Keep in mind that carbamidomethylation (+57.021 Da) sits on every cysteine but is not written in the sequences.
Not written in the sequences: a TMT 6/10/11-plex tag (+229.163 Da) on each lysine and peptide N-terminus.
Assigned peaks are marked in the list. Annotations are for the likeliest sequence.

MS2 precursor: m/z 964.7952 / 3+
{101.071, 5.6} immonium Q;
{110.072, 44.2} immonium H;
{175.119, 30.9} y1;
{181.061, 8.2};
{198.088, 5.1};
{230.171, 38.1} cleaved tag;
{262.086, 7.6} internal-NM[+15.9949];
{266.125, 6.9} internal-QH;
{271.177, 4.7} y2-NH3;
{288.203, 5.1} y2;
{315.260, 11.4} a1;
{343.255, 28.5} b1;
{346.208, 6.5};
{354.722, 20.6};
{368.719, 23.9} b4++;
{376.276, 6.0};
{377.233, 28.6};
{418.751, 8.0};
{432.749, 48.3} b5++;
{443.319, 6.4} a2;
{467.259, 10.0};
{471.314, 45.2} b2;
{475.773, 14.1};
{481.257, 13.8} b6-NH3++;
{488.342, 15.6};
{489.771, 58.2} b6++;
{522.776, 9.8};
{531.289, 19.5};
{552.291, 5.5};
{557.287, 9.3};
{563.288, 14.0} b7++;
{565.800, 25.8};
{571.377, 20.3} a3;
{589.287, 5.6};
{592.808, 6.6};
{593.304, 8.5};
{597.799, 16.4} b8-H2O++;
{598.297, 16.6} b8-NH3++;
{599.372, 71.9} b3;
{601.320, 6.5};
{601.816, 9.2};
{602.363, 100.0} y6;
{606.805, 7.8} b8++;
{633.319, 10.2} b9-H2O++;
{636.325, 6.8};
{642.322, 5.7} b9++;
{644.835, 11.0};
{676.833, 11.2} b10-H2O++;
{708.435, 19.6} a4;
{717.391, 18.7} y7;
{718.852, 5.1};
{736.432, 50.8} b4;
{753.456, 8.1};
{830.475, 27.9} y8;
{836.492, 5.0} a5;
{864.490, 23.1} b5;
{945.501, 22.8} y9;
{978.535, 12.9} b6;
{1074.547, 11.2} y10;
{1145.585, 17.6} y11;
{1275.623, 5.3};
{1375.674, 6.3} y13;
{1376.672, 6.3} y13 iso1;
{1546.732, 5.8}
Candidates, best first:
* LQQHQNM[+15.9949]SASM[+15.9949]TEAEDLDGGSLLR, probability 99%
Modifications: oxidation on M7 and oxidation on M11
Elemental formula: C114[13C]4H195N34[15N]O45S2
Calculated mass: 2891.3592 Da
Explained intensity: 76%
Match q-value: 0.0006
Protein's organism: Mus musculus

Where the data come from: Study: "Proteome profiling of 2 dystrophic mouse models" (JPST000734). In terms of species, the sample is from Mus musculus. Cleavage enzyme: trypsin. Instrument = Q Exactive; fragmentation = HCD.